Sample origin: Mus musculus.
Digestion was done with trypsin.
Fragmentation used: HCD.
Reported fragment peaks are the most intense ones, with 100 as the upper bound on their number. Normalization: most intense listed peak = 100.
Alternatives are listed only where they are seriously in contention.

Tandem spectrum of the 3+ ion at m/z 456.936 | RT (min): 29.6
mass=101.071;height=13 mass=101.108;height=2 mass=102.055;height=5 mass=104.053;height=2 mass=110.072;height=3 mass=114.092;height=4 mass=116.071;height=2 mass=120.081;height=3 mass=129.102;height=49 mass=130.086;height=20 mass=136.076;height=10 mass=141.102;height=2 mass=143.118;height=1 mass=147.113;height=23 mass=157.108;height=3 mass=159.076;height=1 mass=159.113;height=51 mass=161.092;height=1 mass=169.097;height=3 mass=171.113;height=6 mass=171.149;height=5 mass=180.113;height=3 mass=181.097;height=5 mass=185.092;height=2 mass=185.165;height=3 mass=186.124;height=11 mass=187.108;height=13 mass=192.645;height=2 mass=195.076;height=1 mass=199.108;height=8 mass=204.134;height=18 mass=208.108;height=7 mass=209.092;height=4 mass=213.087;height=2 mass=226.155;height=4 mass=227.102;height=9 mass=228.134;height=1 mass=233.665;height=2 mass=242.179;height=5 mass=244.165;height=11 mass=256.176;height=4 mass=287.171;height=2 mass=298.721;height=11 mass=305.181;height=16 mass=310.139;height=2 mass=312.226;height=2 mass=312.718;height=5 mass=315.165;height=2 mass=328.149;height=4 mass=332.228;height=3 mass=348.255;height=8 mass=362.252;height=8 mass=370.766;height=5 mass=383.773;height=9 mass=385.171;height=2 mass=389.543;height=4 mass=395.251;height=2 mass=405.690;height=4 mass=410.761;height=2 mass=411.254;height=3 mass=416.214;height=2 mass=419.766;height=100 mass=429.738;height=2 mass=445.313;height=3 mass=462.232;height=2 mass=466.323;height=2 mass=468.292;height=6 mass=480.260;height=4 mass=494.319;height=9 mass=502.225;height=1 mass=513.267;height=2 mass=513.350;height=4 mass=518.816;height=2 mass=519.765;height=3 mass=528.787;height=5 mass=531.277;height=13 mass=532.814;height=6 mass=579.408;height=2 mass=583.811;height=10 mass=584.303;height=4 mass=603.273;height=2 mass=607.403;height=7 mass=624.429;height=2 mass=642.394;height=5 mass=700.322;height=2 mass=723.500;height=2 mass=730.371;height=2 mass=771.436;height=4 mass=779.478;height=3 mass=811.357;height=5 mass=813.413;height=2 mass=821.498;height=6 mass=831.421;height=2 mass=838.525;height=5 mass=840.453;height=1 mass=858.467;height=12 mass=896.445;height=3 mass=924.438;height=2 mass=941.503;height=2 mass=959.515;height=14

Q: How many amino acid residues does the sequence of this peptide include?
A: 12 residues.

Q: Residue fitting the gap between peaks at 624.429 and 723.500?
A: Measured gap 99.071 versus residue mass 99.068: a match to valine (V).

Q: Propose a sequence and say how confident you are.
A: RRVVIVDPETGK
Match probability: 99%

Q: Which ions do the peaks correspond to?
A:
m/z 419.766: b7²⁺
m/z 129.102: y1-H2O
m/z 147.113: y1
m/z 130.086: y1-NH3
m/z 204.134: y2
m/z 305.181: y3
m/z 187.108: y2-NH3
m/z 531.277: y5
m/z 186.124: y2-H2O
m/z 494.319: b4-NH3
m/z 227.102: internal PE
m/z 362.252: b6²⁺
m/z 199.108: internal PE-CO
m/z 607.403: b5-NH3
m/z 468.292: b8²⁺
m/z 532.814: b9²⁺
m/z 821.498: b7-NH3
m/z 102.055: imm(E)
m/z 312.718: b5²⁺
m/z 838.525: b7
m/z 256.176: b4²⁺
m/z 328.149: internal PET
m/z 209.092: internal PE-H2O
m/z 157.108: b2²⁺
m/z 411.254: b7-NH3²⁺
m/z 310.139: internal PET-H2O
m/z 395.251: b3-NH3
m/z 513.267: y5-H2O
m/z 385.171: internal PETG
m/z 213.087: internal DP
m/z 101.108: imm(K)
m/z 624.429: b5
m/z 723.500: b6
m/z 287.171: y3-H2O
m/z 312.226: internal VVI
m/z 410.761: b7-H2O²⁺
m/z 185.092: internal DP-CO
m/z 416.214: y4-H2O
m/z 159.076: internal TG

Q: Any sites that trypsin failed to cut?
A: 2 missed: after R1 and R2.

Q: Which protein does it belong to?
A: Plectin (Plec, Q9QXS1), residues 4283 to 4294.

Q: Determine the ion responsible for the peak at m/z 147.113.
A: The m/z 147.113 peak is y1, meaning the last residue (K), charge 1+.